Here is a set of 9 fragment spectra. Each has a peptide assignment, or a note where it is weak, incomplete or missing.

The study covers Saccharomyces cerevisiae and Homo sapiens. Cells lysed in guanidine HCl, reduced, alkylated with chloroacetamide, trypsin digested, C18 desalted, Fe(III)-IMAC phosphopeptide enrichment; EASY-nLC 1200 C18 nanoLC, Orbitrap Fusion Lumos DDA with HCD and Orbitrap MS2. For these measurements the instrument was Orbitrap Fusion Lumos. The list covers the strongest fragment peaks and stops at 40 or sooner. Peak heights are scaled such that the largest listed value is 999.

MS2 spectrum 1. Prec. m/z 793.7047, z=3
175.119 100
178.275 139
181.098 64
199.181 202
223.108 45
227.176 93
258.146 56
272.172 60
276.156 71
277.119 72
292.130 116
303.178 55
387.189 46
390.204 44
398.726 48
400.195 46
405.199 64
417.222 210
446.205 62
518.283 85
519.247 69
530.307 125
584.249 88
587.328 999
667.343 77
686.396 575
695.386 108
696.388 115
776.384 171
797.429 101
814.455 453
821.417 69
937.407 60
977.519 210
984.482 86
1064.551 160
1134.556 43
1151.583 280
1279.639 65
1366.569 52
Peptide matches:
- LLGSSASS[+79.9663]PGYQSSYQVGINQR (confidence 55%)
- LLGSSAS[+79.9663]SPGYQSSYQVGINQR (confidence 15%)
- LLGS[+79.9663]SASSPGYQSSYQVGINQR (confidence 10%)
- LLGSS[+79.9663]ASSPGYQSSYQVGINQR (confidence 10%)
Peak labels (best match):
175.119 100 y1
178.275 139 unassigned
181.098 64 unassigned
199.181 202 a2
223.108 45 unassigned
227.176 93 b2
258.146 56 internal LGS
272.172 60 unassigned
276.156 71 unassigned
277.119 72 unassigned
292.130 116 internal YQ
303.178 55 y2
387.189 46 unassigned
390.204 44 unassigned
398.726 48 unassigned
400.195 46 y3-NH3
405.199 64 unassigned
417.222 210 y3
446.205 62 internal PGYQ
518.283 85 unassigned
519.247 69 unassigned
530.307 125 y4
584.249 88 unassigned
587.328 999 y5
667.343 77 unassigned
686.396 575 y6
695.386 108 unassigned
696.388 115 unassigned
776.384 171 unassigned
797.429 101 y7-NH3
814.455 453 y7
821.417 69 unassigned
937.407 60 b10
977.519 210 y8
984.482 86 unassigned
1064.551 160 y9
1134.556 43 y10-NH3
1151.583 280 y10
1279.639 65 y11
1366.569 52 unassigned

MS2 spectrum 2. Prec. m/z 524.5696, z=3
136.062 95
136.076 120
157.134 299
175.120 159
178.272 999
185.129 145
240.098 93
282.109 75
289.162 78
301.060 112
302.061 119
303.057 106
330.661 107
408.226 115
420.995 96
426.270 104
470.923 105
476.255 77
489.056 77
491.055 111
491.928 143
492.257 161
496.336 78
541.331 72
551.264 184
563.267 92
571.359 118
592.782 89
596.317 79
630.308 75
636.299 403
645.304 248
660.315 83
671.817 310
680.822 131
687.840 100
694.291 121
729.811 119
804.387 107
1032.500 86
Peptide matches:
- LASTS[+79.9663]DIEEKENR (confidence 90%)
- LAS[+79.9663]TSDIEEKENR (confidence 5%)
Theoretical neutral mass: 1570.6876 Da; Bonds covered: 6 of 12
Peak labels (best match):
136.062 95 unassigned
136.076 120 unassigned
157.134 299 a2
175.120 159 y1
178.272 999 unassigned
185.129 145 b2
240.098 93 unassigned
282.109 75 unassigned
289.162 78 y2
301.060 112 unassigned
302.061 119 unassigned
303.057 106 unassigned
330.661 107 unassigned
408.226 115 unassigned
420.995 96 unassigned
426.270 104 unassigned
470.923 105 unassigned
476.255 77 unassigned
489.056 77 unassigned
491.055 111 unassigned
491.928 143 unassigned
492.257 161 unassigned
496.336 78 unassigned
541.331 72 unassigned
551.264 184 y9-H3PO4++
563.267 92 unassigned
571.359 118 unassigned
592.782 89 unassigned
596.317 79 unassigned
630.308 75 unassigned
636.299 403 unassigned
645.304 248 y11-H3PO4++
660.315 83 unassigned
671.817 310 unassigned
680.822 131 y12-H3PO4++
687.840 100 unassigned
694.291 121 y11++
729.811 119 y12++
804.387 107 y6
1032.500 86 y8

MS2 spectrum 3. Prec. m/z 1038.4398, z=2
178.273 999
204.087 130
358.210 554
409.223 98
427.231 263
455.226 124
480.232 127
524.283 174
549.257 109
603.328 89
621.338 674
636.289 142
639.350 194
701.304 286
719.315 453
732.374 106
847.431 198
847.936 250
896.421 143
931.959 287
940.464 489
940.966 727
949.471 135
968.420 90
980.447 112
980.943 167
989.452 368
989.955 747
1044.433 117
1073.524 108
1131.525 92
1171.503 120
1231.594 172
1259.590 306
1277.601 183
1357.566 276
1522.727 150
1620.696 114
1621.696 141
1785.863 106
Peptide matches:
- ADHRSS[+79.9663]PNVANQPPS[+79.9663]PGGK (confidence 60%)
- ADHRS[+79.9663]SPNVANQPPS[+79.9663]PGGK (confidence 35%)
Peak labels (best match):
178.273 999 unassigned
204.087 130 unassigned
358.210 554 y4
409.223 98 unassigned
427.231 263 y5-H3PO4
455.226 124 unassigned
480.232 127 b4
524.283 174 y6-H3PO4
549.257 109 b5-H2O
603.328 89 unassigned
621.338 674 y7-H3PO4
636.289 142 b6-H3PO4
639.350 194 unassigned
701.304 286 y7-H2O
719.315 453 y7
732.374 106 unassigned
847.431 198 unassigned
847.936 250 unassigned
896.421 143 y17-H3PO4++
931.959 287 unassigned
940.464 489 unassigned
940.966 727 unassigned
949.471 135 unassigned
968.420 90 unassigned
980.447 112 unassigned
980.943 167 unassigned
989.452 368 parent-H3PO4++
989.955 747 parent-H3PO4++ isotope
1044.433 117 b9
1073.524 108 unassigned
1131.525 92 y11
1171.503 120 unassigned
1231.594 172 unassigned
1259.590 306 b12-H3PO4
1277.601 183 unassigned
1357.566 276 b12
1522.727 150 unassigned
1620.696 114 b15-H3PO4
1621.696 141 b15-H3PO4 isotope
1785.863 106 unassigned

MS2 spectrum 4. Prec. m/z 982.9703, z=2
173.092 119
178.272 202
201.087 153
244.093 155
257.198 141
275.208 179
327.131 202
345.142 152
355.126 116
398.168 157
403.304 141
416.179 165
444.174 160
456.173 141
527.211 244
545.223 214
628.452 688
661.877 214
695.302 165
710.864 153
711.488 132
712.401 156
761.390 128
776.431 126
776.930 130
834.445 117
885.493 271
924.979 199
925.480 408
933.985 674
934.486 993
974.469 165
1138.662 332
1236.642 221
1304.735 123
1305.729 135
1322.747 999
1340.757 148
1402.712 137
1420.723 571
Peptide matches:
- AEDGATPSPSNET[+79.9663]PKKKK (confidence 95%)
Theoretical neutral mass: 1963.9252 Da; Bonds covered: 7 of 17
Peak labels:
173.092 119 a2
178.272 202 unassigned
201.087 153 b2
244.093 155 internal NE
257.198 141 y2-H2O
275.208 179 y2
327.131 202 unassigned
345.142 152 internal DGAT
355.126 116 b4-H2O
398.168 157 unassigned
403.304 141 y3
416.179 165 a5
444.174 160 b5
456.173 141 unassigned
527.211 244 b6-H2O
545.223 214 b6
628.452 688 y5
661.877 214 y12-H3PO4++
695.302 165 unassigned
710.864 153 y12++
711.488 132 y6-H3PO4
712.401 156 y13-H3PO4++
761.390 128 y13++
776.431 126 y15-H3PO4++
776.930 130 y15-H3PO4++ isotope
834.445 117 unassigned
885.493 271 unassigned
924.979 199 unassigned
925.480 408 unassigned
933.985 674 parent-H3PO4++
934.486 993 parent-H3PO4++ isotope
974.469 165 unassigned
1138.662 332 y10-H3PO4
1236.642 221 y10
1304.735 123 unassigned
1305.729 135 unassigned
1322.747 999 y12-H3PO4
1340.757 148 unassigned
1402.712 137 y12-H2O
1420.723 571 y12

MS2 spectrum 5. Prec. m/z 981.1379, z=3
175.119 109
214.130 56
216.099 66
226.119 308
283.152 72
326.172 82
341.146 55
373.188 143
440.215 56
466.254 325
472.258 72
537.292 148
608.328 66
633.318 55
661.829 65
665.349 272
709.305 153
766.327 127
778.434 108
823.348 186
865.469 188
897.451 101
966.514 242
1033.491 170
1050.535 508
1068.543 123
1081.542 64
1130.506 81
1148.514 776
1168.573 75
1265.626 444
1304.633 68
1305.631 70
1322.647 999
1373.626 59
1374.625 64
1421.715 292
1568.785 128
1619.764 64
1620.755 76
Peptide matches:
- RGS[+79.9663]GSALGGPLDPQFVGPSDTSLGAAPGHR (confidence 60%)
- RGSGS[+79.9663]ALGGPLDPQFVGPSDTSLGAAPGHR (confidence 35%)
Peak labels (best match):
175.119 109 y1
214.130 56 b2
216.099 66 internal GSA
226.119 308 internal PQ
283.152 72 b3-H3PO4
326.172 82 internal PLD
341.146 55 internal DPQ
373.188 143 internal PQF
440.215 56 unassigned
466.254 325 y4
472.258 72 internal PQFV
537.292 148 y5
608.328 66 y6
633.318 55 y13++
661.829 65 y14++
665.349 272 y7
709.305 153 b7
766.327 127 b8
778.434 108 y8
823.348 186 b9
865.469 188 y9
897.451 101 y18++
966.514 242 y10
1033.491 170 b11
1050.535 508 b12-H3PO4
1068.543 123 unassigned
1081.542 64 y11
1130.506 81 b12-H2O
1148.514 776 b12
1168.573 75 y12
1265.626 444 y13
1304.633 68 y14-H2O
1305.631 70 y14-NH3
1322.647 999 y14
1373.626 59 b14
1374.625 64 b14 isotope
1421.715 292 y15
1568.785 128 y16
1619.764 64 b16
1620.755 76 b16 isotope

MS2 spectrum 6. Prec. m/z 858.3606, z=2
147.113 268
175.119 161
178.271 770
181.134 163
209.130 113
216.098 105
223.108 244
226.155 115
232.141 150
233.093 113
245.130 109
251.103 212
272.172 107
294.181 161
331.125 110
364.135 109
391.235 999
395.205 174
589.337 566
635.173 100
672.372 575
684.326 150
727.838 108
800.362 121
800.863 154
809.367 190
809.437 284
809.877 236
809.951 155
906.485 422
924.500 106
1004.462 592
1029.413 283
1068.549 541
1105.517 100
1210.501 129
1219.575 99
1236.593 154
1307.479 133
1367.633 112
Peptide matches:
- YSMDNTPHT[+79.9663]PTPFK (confidence 98%)
Theoretical neutral mass: 1714.7062 Da; Bonds covered: 7 of 13
Peak labels:
147.113 268 y1
175.119 161 unassigned
178.271 770 unassigned
181.134 163 unassigned
209.130 113 unassigned
216.098 105 internal NT
223.108 244 a2
226.155 115 unassigned
232.141 150 unassigned
233.093 113 b2-H2O
245.130 109 internal PF
251.103 212 b2
272.172 107 unassigned
294.181 161 y2
331.125 110 internal DNT
364.135 109 b3-H2O
391.235 999 y3
395.205 174 unassigned
589.337 566 y5
635.173 100 unassigned
672.372 575 y6-H3PO4
684.326 150 y12-H3PO4++
727.838 108 y13-H3PO4++
800.362 121 unassigned
800.863 154 unassigned
809.367 190 parent-H3PO4++
809.437 284 y7-H3PO4
809.877 236 parent-H3PO4++ isotope
809.951 155 unassigned
906.485 422 y8-H3PO4
924.500 106 unassigned
1004.462 592 y8
1029.413 283 b9-H3PO4
1068.549 541 unassigned
1105.517 100 y9
1210.501 129 unassigned
1219.575 99 unassigned
1236.593 154 y11-H3PO4
1307.479 133 b11-H2O
1367.633 112 y12-H3PO4

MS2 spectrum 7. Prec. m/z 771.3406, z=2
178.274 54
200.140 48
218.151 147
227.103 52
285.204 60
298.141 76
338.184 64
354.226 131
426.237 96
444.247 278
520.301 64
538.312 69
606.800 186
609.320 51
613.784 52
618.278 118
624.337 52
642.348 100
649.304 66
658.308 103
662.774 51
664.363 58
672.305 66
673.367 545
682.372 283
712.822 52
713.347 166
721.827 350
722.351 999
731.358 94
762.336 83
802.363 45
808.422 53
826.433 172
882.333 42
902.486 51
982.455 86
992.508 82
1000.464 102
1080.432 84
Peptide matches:
- KRS[+79.9663]PS[+79.9663]PSPTPEAK (confidence 85%)
- KRS[+79.9663]PSPS[+79.9663]PTPEAK (confidence 10%)
Theoretical neutral mass: 1540.6688 Da; Bonds covered: 5 of 12
Peak labels (best match):
178.274 54 unassigned
200.140 48 y2-H2O
218.151 147 y2
227.103 52 internal PE
285.204 60 b2
298.141 76 internal PEA
338.184 64 unassigned
354.226 131 b3-H3PO4
426.237 96 y4-H2O
444.247 278 y4
520.301 64 unassigned
538.312 69 unassigned
606.800 186 unassigned
609.320 51 unassigned
613.784 52 b11-H3PO4++
618.278 118 b5-H3PO4
624.337 52 y6-H2O
642.348 100 y6
649.304 66 b12-H3PO4++
658.308 103 y12-H3PO4++
662.774 51 b11++
664.363 58 unassigned
672.305 66 unassigned
673.367 545 unassigned
682.372 283 unassigned
712.822 52 unassigned
713.347 166 unassigned
721.827 350 unassigned
722.351 999 parent-H3PO4++
731.358 94 unassigned
762.336 83 parent-H2O++
802.363 45 b7-H3PO4
808.422 53 y8-H2O
826.433 172 y8
882.333 42 b7-H2O
902.486 51 unassigned
982.455 86 unassigned
992.508 82 y10-H3PO4
1000.464 102 b9-H3PO4
1080.432 84 b9-H2O

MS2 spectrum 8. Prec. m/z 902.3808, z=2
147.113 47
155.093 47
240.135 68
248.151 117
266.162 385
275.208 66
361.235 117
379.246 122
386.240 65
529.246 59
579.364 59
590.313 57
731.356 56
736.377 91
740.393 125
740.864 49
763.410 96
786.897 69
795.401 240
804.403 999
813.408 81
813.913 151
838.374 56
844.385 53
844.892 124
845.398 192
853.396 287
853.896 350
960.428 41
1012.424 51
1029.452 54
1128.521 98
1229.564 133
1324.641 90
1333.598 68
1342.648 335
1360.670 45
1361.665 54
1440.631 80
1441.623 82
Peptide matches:
- HKLTVS[+79.9663]DGES[+79.9663]GEEKK (confidence 95%)
Theoretical neutral mass: 1802.7489 Da; Bonds covered: 6 of 14
Peak labels:
147.113 47 y1
155.093 47 unassigned
240.135 68 unassigned
248.151 117 b2-H2O
266.162 385 b2
275.208 66 y2
361.235 117 b3-H2O
379.246 122 b3
386.240 65 y3-H2O
529.246 59 unassigned
579.364 59 b5
590.313 57 y5
731.356 56 unassigned
736.377 91 unassigned
740.393 125 unassigned
740.864 49 unassigned
763.410 96 b7-H3PO4
786.897 69 unassigned
795.401 240 unassigned
804.403 999 unassigned
813.408 81 unassigned
813.913 151 unassigned
838.374 56 unassigned
844.385 53 unassigned
844.892 124 unassigned
845.398 192 y8-H3PO4
853.396 287 parent-H3PO4++
853.896 350 parent-H3PO4++ isotope
960.428 41 y9-H3PO4
1012.424 51 unassigned
1029.452 54 b9-H2O
1128.521 98 unassigned
1229.564 133 unassigned
1324.641 90 unassigned
1333.598 68 unassigned
1342.648 335 unassigned
1360.670 45 unassigned
1361.665 54 unassigned
1440.631 80 y13-H3PO4
1441.623 82 y13-H3PO4 isotope

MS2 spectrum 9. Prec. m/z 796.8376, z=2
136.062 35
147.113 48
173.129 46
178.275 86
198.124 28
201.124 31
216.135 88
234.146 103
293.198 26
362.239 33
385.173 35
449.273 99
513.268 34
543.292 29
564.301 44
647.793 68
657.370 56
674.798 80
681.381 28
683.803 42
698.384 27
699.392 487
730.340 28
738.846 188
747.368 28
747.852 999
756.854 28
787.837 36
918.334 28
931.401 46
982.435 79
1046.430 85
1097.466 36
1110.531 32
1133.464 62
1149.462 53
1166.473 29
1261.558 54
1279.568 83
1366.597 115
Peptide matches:
- KSLS[+79.9663]DSESDDSKSK (confidence 85%)
- KS[+79.9663]LSDSESDDSKSK (confidence 15%)
Theoretical neutral mass: 1591.6614 Da; Bonds covered: 8 of 13
Peak labels (best match):
136.062 35 unassigned
147.113 48 y1
173.129 46 internal SL-CO
178.275 86 unassigned
198.124 28 b2-H2O
201.124 31 internal SL
216.135 88 b2
234.146 103 y2
293.198 26 unassigned
362.239 33 y3
385.173 35 unassigned
449.273 99 y4
513.268 34 b5-H3PO4
543.292 29 unassigned
564.301 44 y5
647.793 68 unassigned
657.370 56 unassigned
674.798 80 b13-H3PO4++
681.381 28 unassigned
683.803 42 y13-H3PO4++
698.384 27 unassigned
699.392 487 unassigned
730.340 28 unassigned
738.846 188 unassigned
747.368 28 unassigned
747.852 999 parent-H3PO4++
756.854 28 unassigned
787.837 36 parent-H2O++
918.334 28 unassigned
931.401 46 b9-H3PO4
982.435 79 y9
1046.430 85 b10-H3PO4
1097.466 36 y10
1110.531 32 unassigned
1133.464 62 b11-H3PO4
1149.462 53 unassigned
1166.473 29 unassigned
1261.558 54 b12-H3PO4
1279.568 83 y12-H3PO4
1366.597 115 y13-H3PO4